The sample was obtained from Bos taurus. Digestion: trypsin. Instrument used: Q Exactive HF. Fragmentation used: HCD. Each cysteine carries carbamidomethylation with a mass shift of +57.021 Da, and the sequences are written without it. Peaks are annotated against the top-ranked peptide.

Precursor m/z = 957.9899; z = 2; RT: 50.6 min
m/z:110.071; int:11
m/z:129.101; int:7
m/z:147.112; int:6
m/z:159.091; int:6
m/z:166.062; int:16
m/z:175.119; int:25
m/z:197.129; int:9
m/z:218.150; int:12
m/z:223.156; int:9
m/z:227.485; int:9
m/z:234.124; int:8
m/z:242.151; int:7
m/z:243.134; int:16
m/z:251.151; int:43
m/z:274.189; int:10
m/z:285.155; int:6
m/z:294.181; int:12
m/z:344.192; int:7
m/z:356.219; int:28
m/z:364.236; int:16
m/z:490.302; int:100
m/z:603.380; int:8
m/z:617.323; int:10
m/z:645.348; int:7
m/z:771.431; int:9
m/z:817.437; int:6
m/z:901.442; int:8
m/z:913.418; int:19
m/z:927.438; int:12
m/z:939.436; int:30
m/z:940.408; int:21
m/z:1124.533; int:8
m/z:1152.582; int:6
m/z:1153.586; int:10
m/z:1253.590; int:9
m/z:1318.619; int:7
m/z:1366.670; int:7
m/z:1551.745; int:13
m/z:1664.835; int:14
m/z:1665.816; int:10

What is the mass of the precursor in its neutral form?
1913.965 Da. Working: subtract the proton mass 1.00728 from the m/z, then multiply by 2.

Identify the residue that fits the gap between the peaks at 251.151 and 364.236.
The gap equals 113.085 and corresponds to leucine or isoleucine (L/I), which has a residue mass of 113.084.

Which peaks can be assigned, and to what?
147.11 y1, 218.15 y2, 617.32 y6, 817.44 y8, 1124.53 y10, 1253.59 y11, 1366.67 y12, 1551.75 y14, 1664.84 y15, 901.44 y16^2+, 251.15 b2, 364.24 b3, 129.10 y1-H2O, 223.16 a2, 285.16 internal LGN, 110.07 imm H

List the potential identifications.
1. IHLGQLECFSLGNLDAK | 0.99

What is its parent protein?
GDP-mannose 4,6 dehydratase (GMDS, A0AAA9TUZ6), residues 230 to 246.

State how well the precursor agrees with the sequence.
Since the calculated m/z is 957.9907, the error works out to -0.9 ppm.

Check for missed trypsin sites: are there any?
There are none.

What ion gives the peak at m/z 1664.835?
m/z 1664.835 is y15: the last 15 residues (LGQLECFSLGNLDAK), charge 1+.